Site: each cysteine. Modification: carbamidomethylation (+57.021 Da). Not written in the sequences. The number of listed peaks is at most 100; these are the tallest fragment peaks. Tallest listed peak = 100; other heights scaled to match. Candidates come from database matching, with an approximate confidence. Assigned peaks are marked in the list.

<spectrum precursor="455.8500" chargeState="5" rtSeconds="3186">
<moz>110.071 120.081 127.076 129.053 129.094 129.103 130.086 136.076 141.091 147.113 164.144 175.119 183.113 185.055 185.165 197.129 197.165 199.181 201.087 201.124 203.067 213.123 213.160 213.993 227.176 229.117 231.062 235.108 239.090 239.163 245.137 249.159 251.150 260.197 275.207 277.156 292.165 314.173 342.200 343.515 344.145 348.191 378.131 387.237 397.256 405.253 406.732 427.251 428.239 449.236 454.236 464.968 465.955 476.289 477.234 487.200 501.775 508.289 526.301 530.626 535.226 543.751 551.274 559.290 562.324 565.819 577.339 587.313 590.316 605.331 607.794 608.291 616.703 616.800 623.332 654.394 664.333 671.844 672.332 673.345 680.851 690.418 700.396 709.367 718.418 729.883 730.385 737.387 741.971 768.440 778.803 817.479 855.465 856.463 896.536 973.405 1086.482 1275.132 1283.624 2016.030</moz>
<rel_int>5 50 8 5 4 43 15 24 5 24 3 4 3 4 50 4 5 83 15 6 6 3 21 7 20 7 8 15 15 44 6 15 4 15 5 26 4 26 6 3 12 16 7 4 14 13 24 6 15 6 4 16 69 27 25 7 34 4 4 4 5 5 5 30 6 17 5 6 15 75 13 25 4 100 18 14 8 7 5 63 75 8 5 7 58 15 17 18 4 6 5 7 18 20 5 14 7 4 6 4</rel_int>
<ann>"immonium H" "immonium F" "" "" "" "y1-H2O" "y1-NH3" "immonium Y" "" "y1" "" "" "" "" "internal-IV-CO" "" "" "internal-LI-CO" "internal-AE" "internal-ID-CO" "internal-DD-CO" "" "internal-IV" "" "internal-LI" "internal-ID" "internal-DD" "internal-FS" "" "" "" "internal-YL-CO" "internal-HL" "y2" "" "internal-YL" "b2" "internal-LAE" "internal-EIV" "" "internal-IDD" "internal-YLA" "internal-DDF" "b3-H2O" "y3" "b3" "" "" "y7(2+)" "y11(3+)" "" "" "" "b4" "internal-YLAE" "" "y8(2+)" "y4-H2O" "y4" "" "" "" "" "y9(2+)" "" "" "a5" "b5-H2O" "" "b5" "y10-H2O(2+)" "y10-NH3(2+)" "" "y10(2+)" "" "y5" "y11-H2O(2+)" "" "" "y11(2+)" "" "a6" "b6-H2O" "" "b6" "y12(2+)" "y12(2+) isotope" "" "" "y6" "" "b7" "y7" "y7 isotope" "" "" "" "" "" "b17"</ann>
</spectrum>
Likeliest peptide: KYLAEIVLIDDFSNKEHLK
Estimated confidence: 90%
Competing matches: none found
Theoretical neutral mass: 2274.2260 Da
Share of listed intensity explained: 70%
Residues whose order the peaks leave open: K1-Y2

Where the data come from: Sample origin: Homo sapiens. Digestion protease: trypsin. The method of fragmentation was HCD.